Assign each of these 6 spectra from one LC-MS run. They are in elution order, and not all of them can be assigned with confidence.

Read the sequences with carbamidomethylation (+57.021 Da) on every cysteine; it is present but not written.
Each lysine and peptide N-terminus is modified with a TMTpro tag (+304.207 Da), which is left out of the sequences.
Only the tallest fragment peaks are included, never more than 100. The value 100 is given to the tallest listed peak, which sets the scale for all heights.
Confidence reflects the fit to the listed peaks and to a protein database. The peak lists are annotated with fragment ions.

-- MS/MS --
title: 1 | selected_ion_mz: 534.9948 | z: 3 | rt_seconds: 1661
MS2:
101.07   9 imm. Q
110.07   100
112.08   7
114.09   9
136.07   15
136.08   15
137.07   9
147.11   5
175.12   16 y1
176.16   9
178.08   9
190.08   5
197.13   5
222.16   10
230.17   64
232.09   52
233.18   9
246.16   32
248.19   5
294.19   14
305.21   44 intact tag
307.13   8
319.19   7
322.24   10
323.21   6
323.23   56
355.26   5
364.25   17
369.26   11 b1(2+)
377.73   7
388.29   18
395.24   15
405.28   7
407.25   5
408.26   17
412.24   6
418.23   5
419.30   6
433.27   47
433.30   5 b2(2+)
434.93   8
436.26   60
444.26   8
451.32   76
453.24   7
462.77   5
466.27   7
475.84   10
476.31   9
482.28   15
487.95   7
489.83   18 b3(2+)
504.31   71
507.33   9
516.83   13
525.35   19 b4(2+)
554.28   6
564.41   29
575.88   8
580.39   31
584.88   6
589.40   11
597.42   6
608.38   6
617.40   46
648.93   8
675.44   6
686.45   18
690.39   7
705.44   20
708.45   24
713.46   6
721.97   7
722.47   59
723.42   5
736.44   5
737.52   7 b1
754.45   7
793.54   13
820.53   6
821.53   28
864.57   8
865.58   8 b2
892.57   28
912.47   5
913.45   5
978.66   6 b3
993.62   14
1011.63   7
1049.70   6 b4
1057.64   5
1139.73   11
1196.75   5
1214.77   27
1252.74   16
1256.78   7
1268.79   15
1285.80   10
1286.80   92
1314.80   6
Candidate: KQLAM[+15.9949]VMR via the M+2 peak
Reliability: 20%
Alternative assignments: KQLAMVM[+15.9949]R via the M+2 peak [10%]
The site of the modification is ambiguous.

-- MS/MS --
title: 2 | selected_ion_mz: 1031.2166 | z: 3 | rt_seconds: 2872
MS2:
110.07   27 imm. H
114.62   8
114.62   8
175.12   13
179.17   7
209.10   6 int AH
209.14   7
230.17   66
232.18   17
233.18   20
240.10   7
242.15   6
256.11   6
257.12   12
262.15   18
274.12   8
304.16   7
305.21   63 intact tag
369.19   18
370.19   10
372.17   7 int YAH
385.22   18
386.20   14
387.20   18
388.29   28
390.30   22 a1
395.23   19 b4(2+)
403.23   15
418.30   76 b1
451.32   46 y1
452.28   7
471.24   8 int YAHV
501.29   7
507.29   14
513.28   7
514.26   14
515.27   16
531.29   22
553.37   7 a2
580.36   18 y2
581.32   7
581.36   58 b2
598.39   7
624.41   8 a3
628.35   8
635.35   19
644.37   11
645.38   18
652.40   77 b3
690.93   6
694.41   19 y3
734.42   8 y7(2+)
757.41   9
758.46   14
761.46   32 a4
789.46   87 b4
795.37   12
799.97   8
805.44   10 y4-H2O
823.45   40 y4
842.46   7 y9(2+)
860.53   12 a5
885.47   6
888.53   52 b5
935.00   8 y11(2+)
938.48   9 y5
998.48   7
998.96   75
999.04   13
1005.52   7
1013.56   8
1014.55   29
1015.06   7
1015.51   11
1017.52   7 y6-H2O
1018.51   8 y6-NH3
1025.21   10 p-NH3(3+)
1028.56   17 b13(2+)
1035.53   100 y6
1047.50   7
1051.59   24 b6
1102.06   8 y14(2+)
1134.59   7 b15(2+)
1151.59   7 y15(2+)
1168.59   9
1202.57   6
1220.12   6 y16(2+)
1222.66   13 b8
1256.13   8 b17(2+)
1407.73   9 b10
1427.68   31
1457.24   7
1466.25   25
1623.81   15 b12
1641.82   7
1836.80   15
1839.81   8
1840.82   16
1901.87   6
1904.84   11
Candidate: LYAHVYGNGQSEKPDENEK via the M+1 peak
Reliability: 99%
Alternative assignments: -

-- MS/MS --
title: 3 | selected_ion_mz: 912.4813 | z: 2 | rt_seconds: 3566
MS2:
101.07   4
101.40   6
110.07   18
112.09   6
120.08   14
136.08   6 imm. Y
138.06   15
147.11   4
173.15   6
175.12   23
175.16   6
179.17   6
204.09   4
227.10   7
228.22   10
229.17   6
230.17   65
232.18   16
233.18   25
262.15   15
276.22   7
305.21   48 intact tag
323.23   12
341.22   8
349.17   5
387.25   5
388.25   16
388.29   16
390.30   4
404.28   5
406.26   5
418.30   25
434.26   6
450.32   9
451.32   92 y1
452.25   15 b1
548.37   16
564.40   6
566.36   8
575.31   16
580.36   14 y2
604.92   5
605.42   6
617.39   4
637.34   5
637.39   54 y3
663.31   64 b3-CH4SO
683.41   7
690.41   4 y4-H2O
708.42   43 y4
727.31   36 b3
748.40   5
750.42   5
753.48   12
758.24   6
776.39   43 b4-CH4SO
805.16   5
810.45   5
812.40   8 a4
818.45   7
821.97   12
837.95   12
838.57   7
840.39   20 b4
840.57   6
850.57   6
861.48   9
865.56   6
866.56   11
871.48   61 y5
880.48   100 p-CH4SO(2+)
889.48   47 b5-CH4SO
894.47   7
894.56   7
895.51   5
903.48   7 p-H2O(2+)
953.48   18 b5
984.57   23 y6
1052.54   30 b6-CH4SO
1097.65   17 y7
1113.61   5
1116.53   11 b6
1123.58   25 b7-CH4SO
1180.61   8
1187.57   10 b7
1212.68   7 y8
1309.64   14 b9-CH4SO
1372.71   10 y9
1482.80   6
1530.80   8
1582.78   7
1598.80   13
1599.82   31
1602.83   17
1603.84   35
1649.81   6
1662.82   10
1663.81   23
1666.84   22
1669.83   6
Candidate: M[+15.9949]CDIIYAGEK
Reliability: 99%
Alternative assignments: -
Precursor error: +1.4 ppm

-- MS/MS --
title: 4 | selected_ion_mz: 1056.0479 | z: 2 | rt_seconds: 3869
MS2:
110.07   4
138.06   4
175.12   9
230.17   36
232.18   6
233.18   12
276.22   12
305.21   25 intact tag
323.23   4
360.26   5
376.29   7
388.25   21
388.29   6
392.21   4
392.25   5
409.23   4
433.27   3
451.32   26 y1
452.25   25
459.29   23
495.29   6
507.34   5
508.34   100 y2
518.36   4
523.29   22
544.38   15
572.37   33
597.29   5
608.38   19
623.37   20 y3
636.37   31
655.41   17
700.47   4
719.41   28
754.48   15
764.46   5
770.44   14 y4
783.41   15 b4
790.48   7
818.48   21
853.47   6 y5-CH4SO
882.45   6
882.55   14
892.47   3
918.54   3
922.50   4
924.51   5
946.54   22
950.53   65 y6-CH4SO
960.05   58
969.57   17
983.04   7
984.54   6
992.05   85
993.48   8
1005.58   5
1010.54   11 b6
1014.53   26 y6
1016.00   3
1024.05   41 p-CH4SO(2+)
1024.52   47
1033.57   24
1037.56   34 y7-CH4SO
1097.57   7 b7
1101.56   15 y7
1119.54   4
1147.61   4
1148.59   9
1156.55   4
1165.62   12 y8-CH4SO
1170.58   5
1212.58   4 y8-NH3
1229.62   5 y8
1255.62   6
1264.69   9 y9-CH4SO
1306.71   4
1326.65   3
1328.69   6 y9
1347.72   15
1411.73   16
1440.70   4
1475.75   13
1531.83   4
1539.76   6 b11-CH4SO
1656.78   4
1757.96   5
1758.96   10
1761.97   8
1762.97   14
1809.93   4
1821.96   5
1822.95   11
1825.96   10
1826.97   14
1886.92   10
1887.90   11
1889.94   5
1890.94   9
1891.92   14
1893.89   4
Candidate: MAIM[+31.9898]VQSPM[+15.9949]FDGK
Reliability: 55%
Alternative assignments: M[+31.9898]AIMVQSPM[+15.9949]FDGK [30%]
The site of the modification is ambiguous.

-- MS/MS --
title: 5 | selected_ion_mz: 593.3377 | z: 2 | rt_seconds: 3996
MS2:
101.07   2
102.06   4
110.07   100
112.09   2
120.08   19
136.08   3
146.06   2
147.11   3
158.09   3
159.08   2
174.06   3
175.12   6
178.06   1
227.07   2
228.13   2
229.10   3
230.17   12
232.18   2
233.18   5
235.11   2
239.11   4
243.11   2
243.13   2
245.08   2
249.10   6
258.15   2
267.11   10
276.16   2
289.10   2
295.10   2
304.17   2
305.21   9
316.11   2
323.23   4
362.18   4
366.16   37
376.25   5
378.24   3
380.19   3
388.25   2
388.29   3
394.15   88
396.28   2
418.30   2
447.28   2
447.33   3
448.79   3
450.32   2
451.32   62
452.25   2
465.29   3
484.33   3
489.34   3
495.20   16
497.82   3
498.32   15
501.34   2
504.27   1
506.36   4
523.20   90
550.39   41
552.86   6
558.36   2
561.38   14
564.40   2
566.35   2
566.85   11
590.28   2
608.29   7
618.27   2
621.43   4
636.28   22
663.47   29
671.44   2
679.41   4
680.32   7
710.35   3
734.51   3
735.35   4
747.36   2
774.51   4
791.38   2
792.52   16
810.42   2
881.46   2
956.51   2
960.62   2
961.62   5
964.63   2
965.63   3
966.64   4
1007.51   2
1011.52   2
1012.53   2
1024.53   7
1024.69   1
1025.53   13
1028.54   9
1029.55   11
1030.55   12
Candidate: unknown

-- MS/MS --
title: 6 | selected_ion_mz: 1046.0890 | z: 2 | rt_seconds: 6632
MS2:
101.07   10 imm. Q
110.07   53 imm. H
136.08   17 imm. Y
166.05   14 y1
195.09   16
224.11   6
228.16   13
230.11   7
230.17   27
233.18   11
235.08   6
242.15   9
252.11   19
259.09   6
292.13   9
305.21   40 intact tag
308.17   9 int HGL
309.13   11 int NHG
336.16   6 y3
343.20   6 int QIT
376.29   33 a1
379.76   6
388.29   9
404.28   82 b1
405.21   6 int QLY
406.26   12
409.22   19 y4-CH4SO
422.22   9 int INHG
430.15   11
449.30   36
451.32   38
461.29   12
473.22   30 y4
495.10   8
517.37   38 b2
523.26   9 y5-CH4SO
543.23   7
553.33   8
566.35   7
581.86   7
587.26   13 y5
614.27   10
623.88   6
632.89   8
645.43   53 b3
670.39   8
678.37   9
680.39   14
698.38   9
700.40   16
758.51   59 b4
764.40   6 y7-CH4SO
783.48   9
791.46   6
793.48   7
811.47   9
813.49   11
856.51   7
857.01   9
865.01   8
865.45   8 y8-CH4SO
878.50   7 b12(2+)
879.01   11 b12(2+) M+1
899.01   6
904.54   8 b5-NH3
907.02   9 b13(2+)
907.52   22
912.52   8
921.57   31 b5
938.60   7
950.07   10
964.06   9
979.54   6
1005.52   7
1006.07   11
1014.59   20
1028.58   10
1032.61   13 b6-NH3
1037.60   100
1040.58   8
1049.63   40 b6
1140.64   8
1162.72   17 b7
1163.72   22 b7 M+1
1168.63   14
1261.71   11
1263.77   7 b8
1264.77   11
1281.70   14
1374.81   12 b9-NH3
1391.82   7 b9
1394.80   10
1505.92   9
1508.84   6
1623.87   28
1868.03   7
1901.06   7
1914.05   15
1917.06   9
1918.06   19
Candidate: VLQLYQITQINHGLM[+15.9949]
Reliability: 99%
Alternative assignments: -
Precursor error: +5.5 ppm

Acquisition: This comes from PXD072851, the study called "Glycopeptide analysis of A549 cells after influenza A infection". Host proteins cross-linked to influenza A haemagglutinin were knocked down by siRNA in A549 cells, and the effect on the host proteome and on haemagglutinin glycosylation after infection was measured. Full proteome and glycopeptide-enriched samples were TMT-labelled, pooled and pre-fractionated before LC-MS/MS; these runs are full-proteome fractions of one TMT set. Experimental condition: organism: Homo sapiens; influenza A virus; strain: A549; material: cells; fraction: F13. Proteolysis was carried out with trypsin. Ions fragmented via HCD.